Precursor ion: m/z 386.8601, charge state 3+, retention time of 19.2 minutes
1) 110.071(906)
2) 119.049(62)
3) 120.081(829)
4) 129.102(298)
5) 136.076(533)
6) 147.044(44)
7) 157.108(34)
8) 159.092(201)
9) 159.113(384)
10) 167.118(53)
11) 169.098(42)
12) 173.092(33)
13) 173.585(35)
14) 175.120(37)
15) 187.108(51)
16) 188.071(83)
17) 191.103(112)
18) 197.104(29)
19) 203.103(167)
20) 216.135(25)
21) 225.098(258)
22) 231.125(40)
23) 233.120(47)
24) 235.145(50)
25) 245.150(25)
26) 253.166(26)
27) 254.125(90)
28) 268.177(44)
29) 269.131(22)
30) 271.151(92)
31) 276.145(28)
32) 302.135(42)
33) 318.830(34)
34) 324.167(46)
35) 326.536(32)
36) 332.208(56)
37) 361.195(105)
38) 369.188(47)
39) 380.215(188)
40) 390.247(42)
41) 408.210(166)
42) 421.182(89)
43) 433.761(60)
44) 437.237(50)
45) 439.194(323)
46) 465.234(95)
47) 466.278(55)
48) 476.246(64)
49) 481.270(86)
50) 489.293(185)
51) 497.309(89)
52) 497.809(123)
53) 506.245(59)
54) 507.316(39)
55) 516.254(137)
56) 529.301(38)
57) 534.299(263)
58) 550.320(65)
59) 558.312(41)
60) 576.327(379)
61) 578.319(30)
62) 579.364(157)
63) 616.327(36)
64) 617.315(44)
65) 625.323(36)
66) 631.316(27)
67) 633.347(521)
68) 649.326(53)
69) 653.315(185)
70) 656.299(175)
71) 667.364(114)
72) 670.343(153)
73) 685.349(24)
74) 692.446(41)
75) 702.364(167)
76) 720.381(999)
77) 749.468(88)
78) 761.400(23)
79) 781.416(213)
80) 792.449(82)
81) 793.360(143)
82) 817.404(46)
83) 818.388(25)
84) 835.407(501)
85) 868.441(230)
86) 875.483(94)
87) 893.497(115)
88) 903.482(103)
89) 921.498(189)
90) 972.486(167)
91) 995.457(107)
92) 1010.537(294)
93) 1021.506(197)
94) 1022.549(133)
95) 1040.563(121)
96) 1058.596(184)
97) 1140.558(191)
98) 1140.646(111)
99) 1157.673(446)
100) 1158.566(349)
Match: HSVDSGSKRW, very high
PTMs: none
Theoretical neutral mass: 1157.5578 Da
Precursor error: +0.6 ppm
Share of listed intensity explained: 37%
Bonds covered: 8 of 9
Protein match: Leucine-rich repeat and calponin homology domain-containing protein 4 (LRCH4, O75427)
Location: 303-312
Protein's organism: Homo sapiens
Observed mass: 1157.558 Da
Residues whose order the peaks leave open: R9-W10
Explained peaks: 110.071 imm(H) | 159.092 imm(W) | 197.104 a2+ | 225.098 b2+ | 245.150 y3++ | 302.135 int. SVD | 324.167 b3+ | 361.195 y2+ | 421.182 b4-H2O+ | 439.194 b4+ | 489.293 y3+ | 558.312 y4-H2O+ | 576.327 y4+ | 616.327 y5-NH3+ | 633.347 y5+ | 702.364 y6-H2O+ | 720.381 y6+ | 835.407 y7+ | 1021.506 y9+ | 1158.566 p+
Apparently also in the isolation window: NRHGLIRKY (3+), giving 271.151 b2+ | 408.210 b3+ | 465.234 b4+ | 466.278 y3+ | 578.319 b5+ | 579.364 y4+ | 692.446 y5+ | 749.468 y6+

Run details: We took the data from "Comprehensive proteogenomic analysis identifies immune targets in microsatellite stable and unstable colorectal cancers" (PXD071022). Derived from Homo sapiens. No digest: the peptides were measured without adding a protease. Mass spectrometer: Orbitrap Ascend.